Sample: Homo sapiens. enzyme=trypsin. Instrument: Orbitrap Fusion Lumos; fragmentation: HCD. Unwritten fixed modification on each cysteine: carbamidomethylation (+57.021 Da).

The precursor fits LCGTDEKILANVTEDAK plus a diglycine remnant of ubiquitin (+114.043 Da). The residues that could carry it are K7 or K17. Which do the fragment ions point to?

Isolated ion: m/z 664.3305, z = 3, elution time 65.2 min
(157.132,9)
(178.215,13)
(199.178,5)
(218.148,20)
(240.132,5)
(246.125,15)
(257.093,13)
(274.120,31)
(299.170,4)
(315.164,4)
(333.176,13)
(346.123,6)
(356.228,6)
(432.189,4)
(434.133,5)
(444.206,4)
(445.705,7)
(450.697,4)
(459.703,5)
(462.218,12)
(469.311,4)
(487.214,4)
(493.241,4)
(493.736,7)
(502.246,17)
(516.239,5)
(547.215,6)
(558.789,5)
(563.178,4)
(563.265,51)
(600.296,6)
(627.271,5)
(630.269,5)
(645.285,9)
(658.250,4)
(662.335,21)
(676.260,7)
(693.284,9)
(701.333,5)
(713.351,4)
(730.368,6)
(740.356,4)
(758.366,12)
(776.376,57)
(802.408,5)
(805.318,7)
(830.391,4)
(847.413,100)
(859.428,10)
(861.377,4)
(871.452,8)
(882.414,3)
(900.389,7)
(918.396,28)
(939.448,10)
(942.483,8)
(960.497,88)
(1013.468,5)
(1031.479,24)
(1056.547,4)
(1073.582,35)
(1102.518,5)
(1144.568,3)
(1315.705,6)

What is seen for y(5) at 563.265, y(8) at 847.413 and y(9) at 960.497 fits K7 and does not fit K17. LCGTDEK(gg)ILANVTEDAK, modified at K7.

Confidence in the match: 0.99
Fragment assignments:
847.413  y(8)
960.497  y(9)
776.376  y(7)
563.265  y(5)
1073.582  y(10)
274.120  b(2)
918.396  b(7)
1031.479  b(8)
662.335  y(6)
218.148  y(2)
246.125  a(2)
333.176  y(3)
758.366  y(7)-H2O
462.218  y(4)
939.448  y(16)++
859.428  y(15)++
942.483  y(9)-H2O
676.260  b(6)
900.389  b(7)-H2O
547.215  b(5)
600.296  internal DEK(gg)I
356.228  internal K(gg)I
346.123  internal TDE
1315.705  y(11)
459.703  b(7)++
434.133  internal CGTD
1013.468  b(8)-H2O
516.239  b(8)++
315.164  y(3)-H2O
1056.547  y(10)-NH3
469.311  internal K(gg)IL
450.697  b(7)-H2O++
830.391  y(8)-NH3
658.250  b(6)-H2O
487.214  internal DEK(gg)
299.170  internal LAN
444.206  y(4)-H2O
432.189  b(4)
1144.568  b(9)